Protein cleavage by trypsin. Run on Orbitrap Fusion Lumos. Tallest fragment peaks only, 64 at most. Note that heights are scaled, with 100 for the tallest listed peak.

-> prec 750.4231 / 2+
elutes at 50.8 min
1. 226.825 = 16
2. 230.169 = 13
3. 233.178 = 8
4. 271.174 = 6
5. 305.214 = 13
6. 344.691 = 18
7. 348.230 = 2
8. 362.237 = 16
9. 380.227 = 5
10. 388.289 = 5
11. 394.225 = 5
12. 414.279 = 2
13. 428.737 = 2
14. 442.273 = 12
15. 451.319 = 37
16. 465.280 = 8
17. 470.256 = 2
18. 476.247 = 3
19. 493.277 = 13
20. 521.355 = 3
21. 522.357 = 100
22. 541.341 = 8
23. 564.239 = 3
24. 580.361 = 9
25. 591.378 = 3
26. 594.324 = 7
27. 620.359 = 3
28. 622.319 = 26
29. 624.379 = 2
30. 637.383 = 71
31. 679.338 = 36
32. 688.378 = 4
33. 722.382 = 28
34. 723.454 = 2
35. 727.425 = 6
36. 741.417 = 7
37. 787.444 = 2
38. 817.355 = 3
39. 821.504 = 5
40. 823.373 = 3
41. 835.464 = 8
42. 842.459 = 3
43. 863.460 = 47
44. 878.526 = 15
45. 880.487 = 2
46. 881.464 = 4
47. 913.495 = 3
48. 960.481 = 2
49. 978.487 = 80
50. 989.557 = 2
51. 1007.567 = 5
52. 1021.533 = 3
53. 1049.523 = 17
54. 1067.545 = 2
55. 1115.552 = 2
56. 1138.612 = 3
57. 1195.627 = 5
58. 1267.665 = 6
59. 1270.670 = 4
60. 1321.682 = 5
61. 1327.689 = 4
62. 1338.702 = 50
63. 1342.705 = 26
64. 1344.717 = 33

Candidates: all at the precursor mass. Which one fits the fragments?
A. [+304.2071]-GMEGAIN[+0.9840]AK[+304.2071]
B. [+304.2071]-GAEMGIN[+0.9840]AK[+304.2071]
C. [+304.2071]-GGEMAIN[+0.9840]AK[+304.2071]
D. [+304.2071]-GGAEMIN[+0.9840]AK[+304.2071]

Answer: A ([+304.2071]-GMEGAIN[+0.9840]AK[+304.2071]). b and y ions matched in the spectrum: 14 for A, 8 for B, 10 for C and 8 for D.

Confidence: secure, 99%
Identified fragments:
522.357: y2
978.487: b7
637.383: y3
863.460: b6
451.319: y1
679.338: b4
622.319: b3
1049.523: b8
362.237: b1
878.526: y6
493.277: b2
305.214: intact tag
835.464: a6
465.280: a2
594.324: a3
741.417: parent-18^2
821.504: y5
1007.567: y7
1138.612: y8
620.359: y3-17
1021.533: a8
989.557: y7-18
960.481: b7-18